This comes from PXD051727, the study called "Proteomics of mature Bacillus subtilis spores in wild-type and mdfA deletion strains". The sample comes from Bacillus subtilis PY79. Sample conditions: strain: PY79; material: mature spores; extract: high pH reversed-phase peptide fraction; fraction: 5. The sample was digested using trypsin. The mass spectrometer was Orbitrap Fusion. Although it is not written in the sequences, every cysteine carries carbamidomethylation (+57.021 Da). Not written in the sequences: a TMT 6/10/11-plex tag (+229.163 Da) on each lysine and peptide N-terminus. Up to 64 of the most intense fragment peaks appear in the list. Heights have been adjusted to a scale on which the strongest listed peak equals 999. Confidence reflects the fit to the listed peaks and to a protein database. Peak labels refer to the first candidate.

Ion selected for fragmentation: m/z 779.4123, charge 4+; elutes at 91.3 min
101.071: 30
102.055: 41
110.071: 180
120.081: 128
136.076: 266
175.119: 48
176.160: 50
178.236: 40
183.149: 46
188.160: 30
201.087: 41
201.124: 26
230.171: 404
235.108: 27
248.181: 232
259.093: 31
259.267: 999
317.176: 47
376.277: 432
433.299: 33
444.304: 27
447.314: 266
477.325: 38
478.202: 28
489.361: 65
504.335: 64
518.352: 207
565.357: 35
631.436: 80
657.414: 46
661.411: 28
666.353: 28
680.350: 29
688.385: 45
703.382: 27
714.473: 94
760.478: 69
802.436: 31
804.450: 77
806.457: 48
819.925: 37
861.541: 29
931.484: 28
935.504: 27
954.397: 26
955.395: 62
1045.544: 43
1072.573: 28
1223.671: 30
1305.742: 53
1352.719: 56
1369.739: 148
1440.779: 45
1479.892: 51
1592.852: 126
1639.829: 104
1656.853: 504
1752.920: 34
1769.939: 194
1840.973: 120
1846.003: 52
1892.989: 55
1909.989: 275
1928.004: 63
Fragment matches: 102.055: imm E; 136.076: imm Y; 230.171: tag ion; 376.277: y1; 444.304: b2; 447.314: y2; 518.352: y3; 631.436: y4; 657.414: b4; 760.478: y5; 804.450: b5; 1072.573: b8; 1369.739: b11-CH4SO; 1440.779: b12-CH4SO; 1592.852: y13-H2O; 1656.853: b14-CH4SO; 1769.939: b15-CH4SO; 1840.973: b16-CH4SO; 1928.004: b17-CH4SO
Candidate: TLVNM[Oxidation]PGNM[Oxidation]LTATDLASYAEELAAK
Match probability: 0.90
PTMs: oxidation on M5 and oxidation on M9 | Formula: C129[13C]8H226N30[15N]2O45S2 | Intensity explained: 47% | Cleavages seen: 9 of 24 | Protein match: Probable cytosol aminopeptidase (pepA, O32106) | Precursor neutral mass: 3113.620 Da | Order taken from the database: T1-L2, V3-N4, P6-N8, M9-E20